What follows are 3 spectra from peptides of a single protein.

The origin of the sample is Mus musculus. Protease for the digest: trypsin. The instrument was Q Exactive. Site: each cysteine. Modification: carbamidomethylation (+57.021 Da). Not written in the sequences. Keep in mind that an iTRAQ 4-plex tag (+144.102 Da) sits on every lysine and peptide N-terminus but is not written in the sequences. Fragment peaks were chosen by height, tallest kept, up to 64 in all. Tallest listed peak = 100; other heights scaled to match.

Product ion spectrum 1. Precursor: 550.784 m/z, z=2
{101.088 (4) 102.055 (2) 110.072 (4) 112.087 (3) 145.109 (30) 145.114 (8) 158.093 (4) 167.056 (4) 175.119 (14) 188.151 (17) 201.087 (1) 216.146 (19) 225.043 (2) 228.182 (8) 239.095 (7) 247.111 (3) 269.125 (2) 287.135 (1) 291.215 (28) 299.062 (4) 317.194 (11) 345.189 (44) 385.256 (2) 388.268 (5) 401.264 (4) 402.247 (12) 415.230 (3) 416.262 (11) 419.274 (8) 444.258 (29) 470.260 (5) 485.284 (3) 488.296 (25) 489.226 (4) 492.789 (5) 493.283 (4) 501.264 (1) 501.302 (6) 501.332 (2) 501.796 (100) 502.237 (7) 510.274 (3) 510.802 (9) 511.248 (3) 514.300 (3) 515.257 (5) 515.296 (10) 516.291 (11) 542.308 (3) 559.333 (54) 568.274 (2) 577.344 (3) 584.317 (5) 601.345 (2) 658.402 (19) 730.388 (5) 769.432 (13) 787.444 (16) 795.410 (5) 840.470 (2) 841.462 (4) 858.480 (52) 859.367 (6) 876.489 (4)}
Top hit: AEVAS[Phospho]QK
Probability correct: 99%
Annotated peaks: 291.215 -> y1, 419.274 -> y2, 216.146 -> b1, 345.189 -> b2, 444.258 -> b3, 515.296 -> b4, 401.264 -> y2-H2O, 402.247 -> y2-NH3, 488.296 -> y3-H3PO4, 559.333 -> y4-H3PO4, 658.402 -> y5-H3PO4, 787.444 -> y6-H3PO4, 584.317 -> b5-H3PO4, 188.151 -> a1, 317.194 -> a2, 416.262 -> a3, 501.796 -> prec-H3PO4^2+, 102.055 -> imm(E), 145.109 -> tag ion

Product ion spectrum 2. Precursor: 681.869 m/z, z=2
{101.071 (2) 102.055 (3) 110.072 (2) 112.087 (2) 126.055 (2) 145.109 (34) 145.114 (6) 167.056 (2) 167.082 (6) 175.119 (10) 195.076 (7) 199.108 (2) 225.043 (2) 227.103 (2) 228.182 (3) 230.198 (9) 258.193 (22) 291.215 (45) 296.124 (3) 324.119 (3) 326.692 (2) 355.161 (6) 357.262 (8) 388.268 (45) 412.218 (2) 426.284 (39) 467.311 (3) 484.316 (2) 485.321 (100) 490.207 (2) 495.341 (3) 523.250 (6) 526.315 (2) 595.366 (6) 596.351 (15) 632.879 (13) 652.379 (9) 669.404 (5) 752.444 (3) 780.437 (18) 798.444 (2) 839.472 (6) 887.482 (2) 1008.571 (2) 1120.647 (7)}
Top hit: LVS[Phospho]PEQPPK
Probability correct: 99%
Annotated peaks: 291.215 -> y1, 388.268 -> y2, 485.321 -> y3, 839.472 -> y6, 258.193 -> b1, 357.262 -> b2, 467.311 -> y3-H2O, 595.366 -> y4-H2O, 596.351 -> y4-NH3, 426.284 -> b3-H3PO4, 652.379 -> b5-H3PO4, 780.437 -> b6-H3PO4, 230.198 -> a1, 632.879 -> prec-H3PO4^2+, 199.108 -> int PE-CO, 227.103 -> int PE, 355.161 -> int PEQ, 101.071 -> imm(Q), 102.055 -> imm(E), 145.109 -> tag ion

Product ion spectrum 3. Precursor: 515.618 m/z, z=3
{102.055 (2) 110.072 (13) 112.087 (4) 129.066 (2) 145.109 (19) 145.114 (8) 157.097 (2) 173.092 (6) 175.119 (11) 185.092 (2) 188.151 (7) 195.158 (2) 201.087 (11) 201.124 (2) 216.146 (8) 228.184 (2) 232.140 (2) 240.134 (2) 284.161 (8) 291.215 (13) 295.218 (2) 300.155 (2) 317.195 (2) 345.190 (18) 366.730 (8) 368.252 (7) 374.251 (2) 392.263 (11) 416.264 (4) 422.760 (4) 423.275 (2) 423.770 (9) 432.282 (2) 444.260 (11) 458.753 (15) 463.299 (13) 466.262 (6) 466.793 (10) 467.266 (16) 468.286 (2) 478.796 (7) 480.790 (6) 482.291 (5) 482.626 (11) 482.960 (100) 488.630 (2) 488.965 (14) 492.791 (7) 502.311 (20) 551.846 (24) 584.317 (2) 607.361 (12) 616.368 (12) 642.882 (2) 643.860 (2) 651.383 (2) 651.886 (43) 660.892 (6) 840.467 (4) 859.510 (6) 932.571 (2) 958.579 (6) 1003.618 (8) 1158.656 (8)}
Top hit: AEVAS[Phospho]QKATK
Probability correct: 99%
Annotated peaks: 291.215 -> y1, 392.263 -> y2, 463.299 -> y3, 368.252 -> y4^2+, 432.282 -> y5^2+, 216.146 -> b1, 345.190 -> b2, 444.260 -> b3, 374.251 -> y2-H2O, 423.275 -> y5-H2O^2+, 423.770 -> y5-NH3^2+, 932.571 -> y6-H3PO4, 466.793 -> y6-H3PO4^2+, 1003.618 -> y7-H3PO4, 502.311 -> y7-H3PO4^2+, 551.846 -> y8-H3PO4^2+, 616.368 -> y9-H3PO4^2+, 584.317 -> b5-H3PO4, 492.791 -> b7-H3PO4^2+, 188.151 -> a1, 317.195 -> a2, 416.264 -> a3, 482.960 -> prec-H3PO4^3+, 173.092 -> int AT, 300.155 -> int EVA, 102.055 -> imm(E), 145.109 -> tag ion

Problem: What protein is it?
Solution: Band 4.1-like protein 2 (Epb41l2, O70318).

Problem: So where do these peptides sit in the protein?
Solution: AEVASQK (197-203), AEVASQKATK (197-206), LVSPEQPPK (490-498).

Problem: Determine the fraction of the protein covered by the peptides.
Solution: 19 of the 988 residues, or 2%.